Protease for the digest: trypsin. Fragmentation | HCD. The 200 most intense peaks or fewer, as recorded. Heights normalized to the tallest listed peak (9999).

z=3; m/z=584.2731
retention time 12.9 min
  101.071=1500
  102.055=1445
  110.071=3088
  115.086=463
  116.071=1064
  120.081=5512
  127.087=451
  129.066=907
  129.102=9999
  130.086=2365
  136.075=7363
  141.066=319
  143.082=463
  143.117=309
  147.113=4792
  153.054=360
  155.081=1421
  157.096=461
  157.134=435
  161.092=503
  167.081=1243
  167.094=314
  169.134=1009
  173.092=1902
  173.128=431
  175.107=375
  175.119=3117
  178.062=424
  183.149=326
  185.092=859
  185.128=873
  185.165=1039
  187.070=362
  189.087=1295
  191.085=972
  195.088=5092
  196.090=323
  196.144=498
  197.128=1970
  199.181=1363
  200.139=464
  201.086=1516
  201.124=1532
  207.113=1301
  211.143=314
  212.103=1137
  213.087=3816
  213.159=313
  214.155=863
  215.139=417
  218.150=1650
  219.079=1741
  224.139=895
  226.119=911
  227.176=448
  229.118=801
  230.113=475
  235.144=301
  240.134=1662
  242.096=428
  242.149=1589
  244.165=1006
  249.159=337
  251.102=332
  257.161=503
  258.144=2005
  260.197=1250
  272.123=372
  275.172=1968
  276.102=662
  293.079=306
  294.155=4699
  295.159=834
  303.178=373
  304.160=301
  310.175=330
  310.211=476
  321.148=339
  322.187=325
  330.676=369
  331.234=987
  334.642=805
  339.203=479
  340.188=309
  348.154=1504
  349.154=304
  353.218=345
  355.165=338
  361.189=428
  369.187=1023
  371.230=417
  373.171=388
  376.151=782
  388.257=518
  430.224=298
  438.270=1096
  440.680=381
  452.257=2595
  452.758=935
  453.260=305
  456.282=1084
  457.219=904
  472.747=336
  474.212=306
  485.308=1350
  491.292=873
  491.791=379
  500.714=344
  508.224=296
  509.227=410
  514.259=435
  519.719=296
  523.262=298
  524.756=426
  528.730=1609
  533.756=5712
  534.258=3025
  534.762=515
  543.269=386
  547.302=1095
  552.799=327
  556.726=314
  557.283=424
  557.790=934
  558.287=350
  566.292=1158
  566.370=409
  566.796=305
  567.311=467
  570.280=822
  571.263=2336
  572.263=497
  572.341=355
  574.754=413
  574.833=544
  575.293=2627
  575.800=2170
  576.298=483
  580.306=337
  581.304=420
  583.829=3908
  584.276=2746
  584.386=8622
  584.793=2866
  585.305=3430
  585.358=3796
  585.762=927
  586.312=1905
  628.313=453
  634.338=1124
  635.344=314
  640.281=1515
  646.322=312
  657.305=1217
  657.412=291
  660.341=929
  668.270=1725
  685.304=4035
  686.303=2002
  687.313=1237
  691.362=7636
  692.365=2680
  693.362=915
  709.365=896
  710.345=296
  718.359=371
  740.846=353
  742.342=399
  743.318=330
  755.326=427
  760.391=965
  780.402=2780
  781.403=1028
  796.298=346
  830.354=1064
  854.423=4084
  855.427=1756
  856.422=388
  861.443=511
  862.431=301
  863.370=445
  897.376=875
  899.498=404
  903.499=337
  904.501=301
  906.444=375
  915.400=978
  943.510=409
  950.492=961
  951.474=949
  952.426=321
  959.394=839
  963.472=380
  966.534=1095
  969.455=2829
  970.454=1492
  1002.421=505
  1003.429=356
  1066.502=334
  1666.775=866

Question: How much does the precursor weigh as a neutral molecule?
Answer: The expression (m/z − 1.00728) × 3 evaluates to 1749.797 Da.

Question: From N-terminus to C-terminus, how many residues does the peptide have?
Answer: Its length is 16 residues.

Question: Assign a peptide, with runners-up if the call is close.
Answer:
  GHVYNNPN(+0.98)YGSSELAK 99%

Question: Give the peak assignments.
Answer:
- y1, 147.11
- y2, 218.15
- y3, 331.23
- y5, 547.30
- y6, 634.34
- y7, 691.36
- y8, 854.42
- y9, 969.46
- y10, 1066.50
- y10^2, 533.76
- b2, 195.09
- b3, 294.16
- b4, 457.22
- b5, 571.26
- b6, 685.30
- b8, 897.38
- y1-H2O, 129.10
- y1-NH3, 130.09
- y2-H2O, 200.14
- y2-NH3, 201.12
- y9-NH3, 952.43
- y10-H2O^2, 524.76
- b6-NH3, 668.27
- b6-NH3^2, 334.64
- b8-NH3^2, 440.68
- a2, 167.09
- a5, 543.27
- a6, 657.31
- precursor^3, 584.28
- int. PN(+0.98)Y, 376.15
- E immonium, 102.06
- H immonium, 110.07
- Y immonium, 136.08
- b2 isotope, 196.09
- b3 isotope, 295.16
- y10^2 isotope, 534.26
- y10^2 2nd isotope, 534.76
- b5 isotope, 572.26
- y6 isotope, 635.34
- b6 isotope, 686.30
- y7 isotope, 692.37
- y7 2nd isotope, 693.36
- y8 isotope, 855.43
- y9 isotope, 970.45

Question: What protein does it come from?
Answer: Arylacetamide deacetylase (AADAC, P22760), residues 294 to 309.

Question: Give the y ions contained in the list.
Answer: y1, y2, y3, y5, y6, y7, y8, y9 and y10.

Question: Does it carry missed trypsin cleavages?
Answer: None were missed.